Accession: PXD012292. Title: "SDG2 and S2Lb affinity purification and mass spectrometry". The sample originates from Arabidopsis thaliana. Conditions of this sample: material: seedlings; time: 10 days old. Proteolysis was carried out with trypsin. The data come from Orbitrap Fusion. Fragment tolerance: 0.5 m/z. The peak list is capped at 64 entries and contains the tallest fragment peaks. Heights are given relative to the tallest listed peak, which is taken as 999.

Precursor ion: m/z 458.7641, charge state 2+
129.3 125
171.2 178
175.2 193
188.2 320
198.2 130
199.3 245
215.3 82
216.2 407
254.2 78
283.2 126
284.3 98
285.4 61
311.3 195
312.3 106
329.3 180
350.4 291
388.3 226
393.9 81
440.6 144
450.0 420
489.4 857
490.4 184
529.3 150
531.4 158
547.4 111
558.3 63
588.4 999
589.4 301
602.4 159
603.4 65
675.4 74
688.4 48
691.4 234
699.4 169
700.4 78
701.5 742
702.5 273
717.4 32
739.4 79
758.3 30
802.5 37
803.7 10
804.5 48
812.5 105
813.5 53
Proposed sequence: NTLVTGGVR (high)
Molecular formula: C38H69N13O13 | Calculated monoisotopic mass: 915.5138 Da | Error: -0.1 ppm | Cleavages seen: 6 of 8 | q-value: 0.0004 | Measured neutral mass: 915.514 Da
What each peak is: y(1) = 175.2 | a(2) = 188.2 | b(2)-H2O = 198.2 | b(2)-NH3 = 199.3 | b(2) = 216.2 | b(3)-H2O = 311.3 | b(3) = 329.3 | y(4) = 388.3 | p-H2O++ = 450.0 | y(5) = 489.4 | y(5) iso1 = 490.4 | b(5) = 529.3 | y(6) = 588.4 | y(6) iso1 = 589.4 | y(7) = 701.5 | y(7) iso1 = 702.5 | y(8) = 802.5